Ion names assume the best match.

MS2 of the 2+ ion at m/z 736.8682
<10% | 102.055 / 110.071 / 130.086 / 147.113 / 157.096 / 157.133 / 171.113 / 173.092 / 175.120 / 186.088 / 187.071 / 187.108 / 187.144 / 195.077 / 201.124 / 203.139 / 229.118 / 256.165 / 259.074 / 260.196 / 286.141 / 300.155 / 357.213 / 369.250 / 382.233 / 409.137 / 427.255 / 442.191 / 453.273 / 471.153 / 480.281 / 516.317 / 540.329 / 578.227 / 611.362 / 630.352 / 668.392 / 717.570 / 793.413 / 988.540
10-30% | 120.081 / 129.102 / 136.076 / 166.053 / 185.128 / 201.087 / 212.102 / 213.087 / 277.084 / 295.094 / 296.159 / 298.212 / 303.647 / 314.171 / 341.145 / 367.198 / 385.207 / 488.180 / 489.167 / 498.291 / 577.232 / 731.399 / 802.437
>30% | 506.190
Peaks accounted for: 102.055 is a1; 129.102 is internal GV-CO; 157.096 is internal GV; 157.133 is internal AL-CO; 166.053 is y1; 171.113 is internal LG; 173.092 is a2; 185.128 is internal AL; 201.087 is b2; 201.124 is internal VE-CO; 212.102 is internal PN; 229.118 is internal VE; 256.165 is internal ALA; 277.084 is y2-H2O; 286.141 is internal GVE; 295.094 is y2; 296.159 is b3-H2O; 298.212 is internal LAL; 300.155 is internal VEA; 314.171 is b3; 341.145 is internal PNE; 357.213 is a4; 367.198 is b4-H2O; 369.250 is internal ALAL; 385.207 is b4; 409.137 is y3; 442.191 is y4-CH4SO; 480.281 is b5-H2O; 488.180 is y4-H2O; 489.167 is y4-NH3; 498.291 is b5; 506.190 is y4; 577.232 is y5; 668.392 is b7
Candidates, best first:
1. EALALLGVEAPNEM[Oxidation] | very strong, 99%
Modifications: oxidation on M14
Error: -0.7 ppm
Explained intensity: 71%
Cleavages seen: 10 of 13
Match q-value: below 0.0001
From protein: Arginine--tRNA ligase (argS, Q8DRW2)
Location: 550-563
Neutral mass: 1471.722 Da
Order not fixed by the main ion series: E1-A2, L6-G7, V8-E9

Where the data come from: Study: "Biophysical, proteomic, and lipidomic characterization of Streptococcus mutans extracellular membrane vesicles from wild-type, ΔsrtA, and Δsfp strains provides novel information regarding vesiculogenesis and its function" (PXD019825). Sample organism: Streptococcus mutans serotype C. Protein cleavage by trypsin. Note that the instrument was Q Exactive HF.